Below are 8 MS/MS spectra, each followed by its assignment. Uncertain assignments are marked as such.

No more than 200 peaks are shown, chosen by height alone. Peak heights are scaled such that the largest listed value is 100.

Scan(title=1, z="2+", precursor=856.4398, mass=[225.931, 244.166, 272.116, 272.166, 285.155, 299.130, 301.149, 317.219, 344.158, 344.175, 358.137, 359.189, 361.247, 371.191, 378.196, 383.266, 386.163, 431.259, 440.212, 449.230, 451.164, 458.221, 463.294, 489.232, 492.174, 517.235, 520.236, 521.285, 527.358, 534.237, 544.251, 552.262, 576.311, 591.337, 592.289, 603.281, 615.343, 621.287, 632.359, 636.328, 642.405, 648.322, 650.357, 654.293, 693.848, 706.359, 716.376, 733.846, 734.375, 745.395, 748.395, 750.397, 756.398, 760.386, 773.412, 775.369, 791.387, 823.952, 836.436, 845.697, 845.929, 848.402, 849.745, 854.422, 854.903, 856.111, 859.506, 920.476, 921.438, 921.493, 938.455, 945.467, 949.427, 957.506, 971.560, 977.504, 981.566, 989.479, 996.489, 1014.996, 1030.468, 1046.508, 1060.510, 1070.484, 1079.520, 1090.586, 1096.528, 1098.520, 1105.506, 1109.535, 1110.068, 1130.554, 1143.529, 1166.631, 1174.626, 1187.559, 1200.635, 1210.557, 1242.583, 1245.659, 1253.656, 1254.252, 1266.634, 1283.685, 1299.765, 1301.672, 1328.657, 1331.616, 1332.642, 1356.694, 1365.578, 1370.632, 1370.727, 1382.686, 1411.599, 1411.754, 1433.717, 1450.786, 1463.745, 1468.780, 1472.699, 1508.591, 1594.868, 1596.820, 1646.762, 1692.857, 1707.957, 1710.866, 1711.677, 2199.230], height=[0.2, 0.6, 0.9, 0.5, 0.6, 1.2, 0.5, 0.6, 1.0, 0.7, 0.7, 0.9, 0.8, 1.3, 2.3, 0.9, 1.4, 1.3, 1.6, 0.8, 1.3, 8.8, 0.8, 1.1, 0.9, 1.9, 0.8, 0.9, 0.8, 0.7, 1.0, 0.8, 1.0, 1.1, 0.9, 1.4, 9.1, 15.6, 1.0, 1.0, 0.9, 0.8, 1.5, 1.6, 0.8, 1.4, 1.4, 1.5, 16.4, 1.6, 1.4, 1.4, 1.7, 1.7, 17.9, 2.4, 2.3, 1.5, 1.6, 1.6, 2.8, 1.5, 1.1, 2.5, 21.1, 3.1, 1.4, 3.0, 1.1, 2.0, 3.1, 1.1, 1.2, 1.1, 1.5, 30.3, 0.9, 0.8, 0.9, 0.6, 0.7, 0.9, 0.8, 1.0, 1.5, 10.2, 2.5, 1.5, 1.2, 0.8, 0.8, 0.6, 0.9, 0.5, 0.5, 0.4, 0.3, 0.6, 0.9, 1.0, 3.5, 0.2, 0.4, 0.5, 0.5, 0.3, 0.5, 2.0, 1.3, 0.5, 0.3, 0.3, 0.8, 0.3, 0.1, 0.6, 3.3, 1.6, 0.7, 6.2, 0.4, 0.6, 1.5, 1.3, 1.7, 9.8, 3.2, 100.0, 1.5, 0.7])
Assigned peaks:
* 317.219 = y3
* 431.259 = y4
* 615.343 = y6
* 773.412 = y8
* 920.476 = y9
* 977.504 = y10
* 1090.586 = y11
* 1253.656 = y12
* 1596.820 = y14
* 458.221 = b3
* 621.287 = b4
* 734.375 = b5
* 791.387 = b6
* 938.455 = b7
* 1096.528 = b9
* 756.398 = y8-NH3
* 440.212 = b3-H2O
* 603.281 = b4-H2O
* 921.438 = b7-NH3
* 489.232 = b8-H2O 2+
* 1710.866 = precursor
* 285.155 = internal-NLG
Interpretation: NEK(hib)YLGFGTPSNLGK with an M+1 precursor
Chance of being right: 90%

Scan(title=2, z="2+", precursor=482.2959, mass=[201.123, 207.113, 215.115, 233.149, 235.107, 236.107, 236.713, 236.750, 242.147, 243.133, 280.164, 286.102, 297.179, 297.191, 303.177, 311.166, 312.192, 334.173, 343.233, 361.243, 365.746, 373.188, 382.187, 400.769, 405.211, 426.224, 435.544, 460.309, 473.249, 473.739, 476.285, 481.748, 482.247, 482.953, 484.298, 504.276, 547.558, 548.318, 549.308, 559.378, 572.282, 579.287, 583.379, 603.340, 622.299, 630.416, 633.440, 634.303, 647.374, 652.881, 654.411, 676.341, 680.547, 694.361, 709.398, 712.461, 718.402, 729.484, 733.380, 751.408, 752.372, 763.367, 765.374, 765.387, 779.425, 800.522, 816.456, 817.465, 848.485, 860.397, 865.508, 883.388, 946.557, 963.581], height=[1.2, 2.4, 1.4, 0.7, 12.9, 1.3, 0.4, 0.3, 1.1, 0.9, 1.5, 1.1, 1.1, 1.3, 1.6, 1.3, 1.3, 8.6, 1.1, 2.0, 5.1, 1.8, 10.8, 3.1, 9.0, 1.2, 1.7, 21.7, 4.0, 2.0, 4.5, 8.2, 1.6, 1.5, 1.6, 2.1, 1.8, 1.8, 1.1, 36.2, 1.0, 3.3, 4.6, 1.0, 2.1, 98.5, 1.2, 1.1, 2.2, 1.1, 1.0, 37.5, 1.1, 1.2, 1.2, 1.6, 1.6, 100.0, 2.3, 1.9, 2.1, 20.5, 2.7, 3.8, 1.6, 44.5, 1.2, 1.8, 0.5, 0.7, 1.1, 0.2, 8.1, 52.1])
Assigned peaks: none
Interpretation: no confident match

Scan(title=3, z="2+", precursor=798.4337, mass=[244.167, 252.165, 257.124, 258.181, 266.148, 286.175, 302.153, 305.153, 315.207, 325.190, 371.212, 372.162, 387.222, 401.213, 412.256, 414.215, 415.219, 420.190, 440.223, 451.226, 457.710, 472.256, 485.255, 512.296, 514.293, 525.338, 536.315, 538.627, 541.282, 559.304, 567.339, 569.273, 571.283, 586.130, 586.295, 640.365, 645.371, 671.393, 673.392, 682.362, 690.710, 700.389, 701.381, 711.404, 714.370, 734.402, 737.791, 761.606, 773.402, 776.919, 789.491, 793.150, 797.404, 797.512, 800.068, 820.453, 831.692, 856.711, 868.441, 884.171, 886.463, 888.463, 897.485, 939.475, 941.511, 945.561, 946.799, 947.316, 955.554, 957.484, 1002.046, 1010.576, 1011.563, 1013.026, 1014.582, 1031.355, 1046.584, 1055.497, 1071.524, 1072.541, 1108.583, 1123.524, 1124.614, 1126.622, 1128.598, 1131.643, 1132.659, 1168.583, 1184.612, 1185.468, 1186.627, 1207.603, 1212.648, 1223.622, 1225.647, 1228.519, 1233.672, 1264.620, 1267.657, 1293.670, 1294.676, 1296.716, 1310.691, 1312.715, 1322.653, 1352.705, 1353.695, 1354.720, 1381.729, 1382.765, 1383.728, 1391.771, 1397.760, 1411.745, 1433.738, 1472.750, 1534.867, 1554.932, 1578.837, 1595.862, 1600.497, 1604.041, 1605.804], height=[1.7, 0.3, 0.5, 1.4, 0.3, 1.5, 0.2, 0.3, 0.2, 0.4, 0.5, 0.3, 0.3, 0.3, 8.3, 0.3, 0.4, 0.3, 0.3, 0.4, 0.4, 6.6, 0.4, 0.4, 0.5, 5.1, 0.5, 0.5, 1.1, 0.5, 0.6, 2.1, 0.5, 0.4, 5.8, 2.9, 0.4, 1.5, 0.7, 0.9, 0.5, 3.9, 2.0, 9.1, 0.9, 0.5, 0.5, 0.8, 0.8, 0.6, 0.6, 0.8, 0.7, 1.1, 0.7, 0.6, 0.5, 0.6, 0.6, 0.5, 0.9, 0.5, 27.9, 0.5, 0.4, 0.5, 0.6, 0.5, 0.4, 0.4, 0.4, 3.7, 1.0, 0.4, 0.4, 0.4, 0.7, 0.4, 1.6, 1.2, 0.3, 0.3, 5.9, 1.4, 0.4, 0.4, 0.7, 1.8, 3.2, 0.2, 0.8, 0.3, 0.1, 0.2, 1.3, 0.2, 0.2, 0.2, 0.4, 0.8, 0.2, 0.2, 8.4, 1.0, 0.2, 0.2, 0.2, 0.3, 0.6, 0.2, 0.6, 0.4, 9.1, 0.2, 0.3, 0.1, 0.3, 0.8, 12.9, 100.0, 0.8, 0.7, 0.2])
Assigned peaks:
* 244.167 = y2
* 315.207 = y3
* 412.256 = y4
* 525.338 = y5
* 640.365 = y6
* 711.404 = y7
* 897.485 = y8
* 1010.576 = y9
* 1124.614 = y10
* 1310.691 = y11
* 1381.729 = y12
* 286.175 = b2
* 472.256 = b3
* 586.295 = b4
* 1071.524 = b8
* 1184.612 = b9
* 1352.705 = b11
* 1293.670 = y11-NH3
* 569.273 = b4-NH3
* 682.362 = b5-NH3
* 868.441 = b6-NH3
* 939.475 = b7-NH3
* 1264.620 = b10-NH3
* 258.181 = a2
* 1595.862 = precursor
* 266.148 = internal-PAP
* 414.215 = internal-WNI
* 485.255 = internal-AWNI
* 1294.676 = y11-NH3 isotope
Interpretation: K(hib)AWNIWADIPAPK
Chance of being right: 90%

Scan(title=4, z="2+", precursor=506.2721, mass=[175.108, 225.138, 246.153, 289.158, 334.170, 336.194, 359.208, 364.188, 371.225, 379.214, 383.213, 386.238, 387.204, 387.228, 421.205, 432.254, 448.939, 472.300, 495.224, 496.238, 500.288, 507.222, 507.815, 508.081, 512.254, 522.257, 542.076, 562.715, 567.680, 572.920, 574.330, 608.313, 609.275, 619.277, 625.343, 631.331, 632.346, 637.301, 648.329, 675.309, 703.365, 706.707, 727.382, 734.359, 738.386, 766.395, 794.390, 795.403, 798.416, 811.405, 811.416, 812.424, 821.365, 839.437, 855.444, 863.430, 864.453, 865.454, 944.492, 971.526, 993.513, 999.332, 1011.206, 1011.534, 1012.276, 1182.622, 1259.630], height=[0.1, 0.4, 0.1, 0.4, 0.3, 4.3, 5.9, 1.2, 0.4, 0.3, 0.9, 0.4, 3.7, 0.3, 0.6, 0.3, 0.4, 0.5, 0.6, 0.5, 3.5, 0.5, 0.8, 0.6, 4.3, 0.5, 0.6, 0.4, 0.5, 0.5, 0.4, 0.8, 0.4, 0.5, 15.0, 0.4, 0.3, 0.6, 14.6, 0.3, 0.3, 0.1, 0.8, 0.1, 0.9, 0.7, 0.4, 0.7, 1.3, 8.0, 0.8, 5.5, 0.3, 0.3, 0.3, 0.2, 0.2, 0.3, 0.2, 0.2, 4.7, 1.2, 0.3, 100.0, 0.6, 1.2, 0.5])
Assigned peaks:
* 246.153 = y2
* 383.213 = y3
* 512.254 = y4
* 625.343 = y5
* 811.416 = y6
* 387.204 = b2
* 500.288 = b3
* 766.395 = b5
* 608.313 = y5-NH3
* 794.390 = y6-NH3
* 359.208 = a2
* 472.300 = a3
* 1011.534 = precursor
Interpretation: K(lac)WLEHAR
Chance of being right: 75%

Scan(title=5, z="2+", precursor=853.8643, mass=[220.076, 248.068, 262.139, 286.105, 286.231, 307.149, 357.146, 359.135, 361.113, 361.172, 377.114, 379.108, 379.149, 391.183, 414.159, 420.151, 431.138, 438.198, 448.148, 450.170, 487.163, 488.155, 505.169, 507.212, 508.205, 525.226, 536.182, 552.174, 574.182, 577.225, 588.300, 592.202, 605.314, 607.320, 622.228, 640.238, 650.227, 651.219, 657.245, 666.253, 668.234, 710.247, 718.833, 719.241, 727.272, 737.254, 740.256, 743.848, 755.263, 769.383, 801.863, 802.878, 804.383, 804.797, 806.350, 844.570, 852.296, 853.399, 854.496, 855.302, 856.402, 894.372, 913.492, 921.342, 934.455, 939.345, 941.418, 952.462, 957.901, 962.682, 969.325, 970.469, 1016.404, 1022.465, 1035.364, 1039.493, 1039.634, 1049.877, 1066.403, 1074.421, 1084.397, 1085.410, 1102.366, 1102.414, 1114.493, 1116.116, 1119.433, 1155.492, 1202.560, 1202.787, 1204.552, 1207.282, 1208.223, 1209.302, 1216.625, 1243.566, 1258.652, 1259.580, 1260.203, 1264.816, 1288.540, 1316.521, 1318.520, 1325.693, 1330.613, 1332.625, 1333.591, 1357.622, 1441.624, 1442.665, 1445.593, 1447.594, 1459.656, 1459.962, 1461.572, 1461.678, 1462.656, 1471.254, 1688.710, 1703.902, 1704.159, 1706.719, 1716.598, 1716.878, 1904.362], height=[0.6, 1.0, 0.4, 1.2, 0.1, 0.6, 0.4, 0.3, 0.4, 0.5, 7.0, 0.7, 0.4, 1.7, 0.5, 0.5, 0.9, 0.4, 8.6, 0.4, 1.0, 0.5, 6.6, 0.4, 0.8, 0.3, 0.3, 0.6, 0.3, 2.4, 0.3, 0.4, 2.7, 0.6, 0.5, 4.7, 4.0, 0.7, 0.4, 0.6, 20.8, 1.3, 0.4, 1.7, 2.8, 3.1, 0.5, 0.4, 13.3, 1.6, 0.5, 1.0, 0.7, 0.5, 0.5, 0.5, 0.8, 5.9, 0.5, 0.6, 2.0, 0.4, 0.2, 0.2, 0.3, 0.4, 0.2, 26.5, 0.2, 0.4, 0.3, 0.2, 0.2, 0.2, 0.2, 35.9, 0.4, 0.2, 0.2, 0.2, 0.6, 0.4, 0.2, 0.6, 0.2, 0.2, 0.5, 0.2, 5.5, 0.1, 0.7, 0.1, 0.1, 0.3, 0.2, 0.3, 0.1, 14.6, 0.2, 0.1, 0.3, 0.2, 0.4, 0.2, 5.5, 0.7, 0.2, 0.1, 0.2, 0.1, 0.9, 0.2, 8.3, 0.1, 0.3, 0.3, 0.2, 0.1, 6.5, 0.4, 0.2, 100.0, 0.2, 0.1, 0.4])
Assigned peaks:
* 262.139 = y2
* 391.183 = y3
* 605.314 = y4
* 952.462 = y7
* 1039.493 = y8
* 1202.560 = y9
* 1259.580 = y10
* 1330.613 = y11
* 1459.656 = y12
* 248.068 = b2
* 377.114 = b3
* 448.148 = b4
* 505.169 = b5
* 668.234 = b6
* 755.263 = b7
* 939.345 = b9
* 1102.414 = b10
* 1445.593 = b12
* 934.455 = y7-H2O
* 1022.465 = y8-NH3
* 487.163 = b5-H2O
* 650.227 = b6-H2O
* 737.254 = b7-H2O
* 921.342 = b9-H2O
* 1084.397 = b10-H2O
* 220.076 = a2
* 640.238 = a6
* 727.272 = a7
* 1074.421 = a10
* 1706.719 = precursor
* 806.350 = internal-PSYK(hib)ED
* 1085.410 = b10-H2O isotope
Interpretation: SC(cam)EAGYSPSYK(hib)EDK
Chance of being right: 90%

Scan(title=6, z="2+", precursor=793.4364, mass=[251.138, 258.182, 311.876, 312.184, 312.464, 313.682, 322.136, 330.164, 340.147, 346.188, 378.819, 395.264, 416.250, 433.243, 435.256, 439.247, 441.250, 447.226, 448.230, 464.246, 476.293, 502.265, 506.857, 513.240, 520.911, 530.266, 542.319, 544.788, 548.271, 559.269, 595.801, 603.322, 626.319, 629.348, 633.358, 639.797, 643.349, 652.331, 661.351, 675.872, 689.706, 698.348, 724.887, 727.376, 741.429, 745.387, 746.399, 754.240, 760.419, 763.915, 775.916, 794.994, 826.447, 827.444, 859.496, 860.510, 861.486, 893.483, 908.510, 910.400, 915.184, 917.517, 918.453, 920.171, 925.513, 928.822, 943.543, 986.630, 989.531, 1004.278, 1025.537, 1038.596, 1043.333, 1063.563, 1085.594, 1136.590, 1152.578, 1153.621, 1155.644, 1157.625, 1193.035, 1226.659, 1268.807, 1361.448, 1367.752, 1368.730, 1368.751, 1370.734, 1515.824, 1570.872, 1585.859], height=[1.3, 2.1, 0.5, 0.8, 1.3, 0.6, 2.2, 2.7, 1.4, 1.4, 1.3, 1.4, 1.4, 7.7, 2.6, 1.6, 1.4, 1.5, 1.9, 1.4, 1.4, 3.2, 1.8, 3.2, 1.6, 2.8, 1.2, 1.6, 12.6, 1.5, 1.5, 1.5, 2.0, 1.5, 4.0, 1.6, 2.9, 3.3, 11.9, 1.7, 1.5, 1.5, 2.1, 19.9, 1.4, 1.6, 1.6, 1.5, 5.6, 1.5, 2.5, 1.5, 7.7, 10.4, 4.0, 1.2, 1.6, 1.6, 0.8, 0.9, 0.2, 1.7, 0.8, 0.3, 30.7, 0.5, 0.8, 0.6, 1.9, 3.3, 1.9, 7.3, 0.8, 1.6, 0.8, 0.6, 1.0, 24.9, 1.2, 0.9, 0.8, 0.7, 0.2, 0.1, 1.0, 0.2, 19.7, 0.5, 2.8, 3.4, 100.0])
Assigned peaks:
* 513.240 = y4
* 626.319 = y5
* 727.376 = y6
* 826.447 = y7
* 925.513 = y8
* 1038.596 = y9
* 1153.621 = y10
* 1367.752 = y11
* 433.243 = b3
* 548.271 = b4
* 661.351 = b5
* 760.419 = b6
* 859.496 = b7
* 1136.590 = y10-NH3
* 675.872 = y11-NH3 2+
* 530.266 = b4-H2O
* 643.349 = b5-H2O
* 633.358 = a5
* 1585.859 = precursor
* 542.319 = internal-K(hib)DIV
Interpretation: AFK(hib)DIVVTINDHK
Chance of being right: 90%

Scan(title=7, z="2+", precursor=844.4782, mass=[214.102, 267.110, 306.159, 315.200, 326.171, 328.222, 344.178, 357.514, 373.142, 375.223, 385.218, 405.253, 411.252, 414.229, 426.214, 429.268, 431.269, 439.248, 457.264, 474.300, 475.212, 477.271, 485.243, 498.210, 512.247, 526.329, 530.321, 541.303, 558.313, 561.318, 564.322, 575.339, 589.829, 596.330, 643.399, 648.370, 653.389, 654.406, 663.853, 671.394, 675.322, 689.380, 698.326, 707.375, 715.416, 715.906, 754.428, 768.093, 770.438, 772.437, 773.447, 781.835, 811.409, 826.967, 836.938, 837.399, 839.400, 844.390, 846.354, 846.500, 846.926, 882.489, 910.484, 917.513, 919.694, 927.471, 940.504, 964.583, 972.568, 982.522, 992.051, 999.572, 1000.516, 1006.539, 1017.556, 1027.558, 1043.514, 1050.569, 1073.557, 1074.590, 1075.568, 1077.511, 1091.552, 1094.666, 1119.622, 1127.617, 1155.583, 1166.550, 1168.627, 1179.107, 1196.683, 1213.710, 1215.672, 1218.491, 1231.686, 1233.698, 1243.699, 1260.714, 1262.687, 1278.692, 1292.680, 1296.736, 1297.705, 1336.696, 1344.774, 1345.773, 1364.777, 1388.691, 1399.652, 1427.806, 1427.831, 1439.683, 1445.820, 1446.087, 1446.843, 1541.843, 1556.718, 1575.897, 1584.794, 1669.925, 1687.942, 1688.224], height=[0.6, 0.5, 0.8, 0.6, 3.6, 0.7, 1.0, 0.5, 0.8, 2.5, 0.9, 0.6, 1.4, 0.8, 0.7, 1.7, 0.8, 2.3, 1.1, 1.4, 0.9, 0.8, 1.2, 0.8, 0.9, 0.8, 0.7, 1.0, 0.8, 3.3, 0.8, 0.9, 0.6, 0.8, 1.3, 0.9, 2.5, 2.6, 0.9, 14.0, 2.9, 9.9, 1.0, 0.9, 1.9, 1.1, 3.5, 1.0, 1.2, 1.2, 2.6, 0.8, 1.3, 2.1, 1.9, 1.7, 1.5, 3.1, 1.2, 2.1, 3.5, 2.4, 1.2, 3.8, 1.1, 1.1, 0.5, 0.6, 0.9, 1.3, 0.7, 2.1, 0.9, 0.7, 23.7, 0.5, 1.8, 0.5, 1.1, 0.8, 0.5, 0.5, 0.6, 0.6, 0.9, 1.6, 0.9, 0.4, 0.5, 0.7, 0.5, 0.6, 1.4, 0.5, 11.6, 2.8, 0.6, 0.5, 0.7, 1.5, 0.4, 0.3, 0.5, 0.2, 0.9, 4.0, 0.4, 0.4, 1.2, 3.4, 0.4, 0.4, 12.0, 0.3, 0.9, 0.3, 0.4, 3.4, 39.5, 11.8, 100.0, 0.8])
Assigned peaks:
* 375.223 = y3
* 561.318 = y5
* 689.380 = y6
* 1017.556 = y9
* 1231.686 = y10
* 1344.774 = y11
* 1445.820 = y12
* 344.178 = b3
* 457.264 = b4
* 671.394 = b5
* 772.437 = b6
* 999.572 = b8
* 1127.617 = b9
* 564.322 = b9 2+
* 1541.843 = b13
* 770.438 = y7-H2O
* 1000.516 = y9-NH3
* 1427.806 = y12-H2O
* 326.171 = b3-H2O
* 439.248 = b4-H2O
* 653.389 = b5-H2O
* 754.428 = b6-H2O
* 882.489 = b7-H2O
* 648.370 = b11-H2O 2+
* 429.268 = a4
* 643.399 = a5
* 1687.942 = precursor
* 558.313 = internal-ETLK(hib)
Interpretation: LETLK(hib)TQVQSVIDK
Chance of being right: 90%

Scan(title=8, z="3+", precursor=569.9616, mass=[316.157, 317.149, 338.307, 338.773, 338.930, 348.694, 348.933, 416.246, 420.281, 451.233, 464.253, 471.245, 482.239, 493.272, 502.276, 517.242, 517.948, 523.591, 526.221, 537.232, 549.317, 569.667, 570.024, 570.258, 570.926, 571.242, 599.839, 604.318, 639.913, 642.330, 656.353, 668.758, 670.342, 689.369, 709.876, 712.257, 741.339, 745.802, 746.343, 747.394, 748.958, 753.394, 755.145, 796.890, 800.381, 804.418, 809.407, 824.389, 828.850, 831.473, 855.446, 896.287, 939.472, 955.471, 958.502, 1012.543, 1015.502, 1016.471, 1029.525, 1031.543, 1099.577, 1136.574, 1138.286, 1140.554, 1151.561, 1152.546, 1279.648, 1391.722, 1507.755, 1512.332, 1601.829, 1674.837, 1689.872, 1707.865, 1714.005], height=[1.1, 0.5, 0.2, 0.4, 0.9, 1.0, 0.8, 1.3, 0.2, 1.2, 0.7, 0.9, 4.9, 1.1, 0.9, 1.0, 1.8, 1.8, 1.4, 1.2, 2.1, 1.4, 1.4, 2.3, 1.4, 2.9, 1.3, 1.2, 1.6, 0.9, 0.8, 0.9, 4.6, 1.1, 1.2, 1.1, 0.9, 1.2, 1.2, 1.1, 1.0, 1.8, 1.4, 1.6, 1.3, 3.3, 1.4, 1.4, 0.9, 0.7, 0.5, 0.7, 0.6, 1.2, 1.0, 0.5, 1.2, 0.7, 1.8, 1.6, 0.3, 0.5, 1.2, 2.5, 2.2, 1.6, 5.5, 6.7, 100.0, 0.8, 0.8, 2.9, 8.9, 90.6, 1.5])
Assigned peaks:
* 482.239 = y4
* 348.694 = y5 2+
* 753.394 = y6
* 939.472 = y7
* 1151.561 = y9
* 1279.648 = y10
* 1507.755 = y12
* 316.157 = b3
* 955.471 = b8
* 642.330 = b11 2+
Interpretation: TVDLKPDWGK(hib)GYSR
Chance of being right: 40%

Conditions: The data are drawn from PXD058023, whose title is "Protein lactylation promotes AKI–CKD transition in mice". Origin (species): Mus musculus. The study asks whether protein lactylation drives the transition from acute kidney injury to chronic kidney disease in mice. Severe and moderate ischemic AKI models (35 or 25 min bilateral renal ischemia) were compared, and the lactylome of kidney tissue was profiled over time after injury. Protease used: trypsin. The instrument in this experiment was timsTOF Pro. Note that fragments of known charge are reported as if singly charged.